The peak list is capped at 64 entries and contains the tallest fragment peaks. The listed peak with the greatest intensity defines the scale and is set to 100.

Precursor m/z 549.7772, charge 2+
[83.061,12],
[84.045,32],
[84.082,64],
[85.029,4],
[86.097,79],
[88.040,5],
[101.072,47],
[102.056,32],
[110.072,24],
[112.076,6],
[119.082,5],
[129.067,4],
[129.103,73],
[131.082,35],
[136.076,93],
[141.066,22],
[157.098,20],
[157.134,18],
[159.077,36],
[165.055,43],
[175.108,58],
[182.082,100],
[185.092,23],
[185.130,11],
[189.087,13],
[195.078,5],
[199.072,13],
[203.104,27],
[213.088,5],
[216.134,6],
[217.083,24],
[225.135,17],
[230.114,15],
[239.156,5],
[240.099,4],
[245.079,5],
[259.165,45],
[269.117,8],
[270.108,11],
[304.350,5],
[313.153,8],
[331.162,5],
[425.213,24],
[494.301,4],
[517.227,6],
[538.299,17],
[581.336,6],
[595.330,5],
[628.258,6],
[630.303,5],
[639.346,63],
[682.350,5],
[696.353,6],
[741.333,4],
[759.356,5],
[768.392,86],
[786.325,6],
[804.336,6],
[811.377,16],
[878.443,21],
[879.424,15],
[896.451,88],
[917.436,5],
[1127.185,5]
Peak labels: 182.082 is y_1+; 269.117 is y_2+; 425.213 is y_3+; 538.299 is y_4+; 639.346 is y_5+; 768.392 is y_6+; 896.451 is y_7+; 203.104 is b_2+; 331.162 is b_3+; 878.443 is y_7-H2O+; 879.424 is y_7-NH3+; 185.092 is b_2-H2O+; 313.153 is b_3-H2O+; 175.108 is a_2+; 230.114 is int TQ; 84.045 is imm(E-H2O); 86.097 is imm(L/I); 101.072 is imm(Q); 102.056 is imm(E); 136.076 is imm(Y)
Assignment: TTQETLRSY - 99%
Modifications: none; Error: +4.1 ppm; Intensity explained: 57%; Cleavages seen: 7 of 8; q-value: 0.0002; Protein match: DAZ-associated protein 1 (DAZAP1, Q96EP5); Measured neutral mass: 1097.540 Da

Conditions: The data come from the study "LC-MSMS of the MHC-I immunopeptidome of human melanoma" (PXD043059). Sample organism: Homo sapiens. Conditions of this sample: extract: MHC class I immunoprecipitated peptides. Digestion enzyme: none used. The instrument used was orbitrap.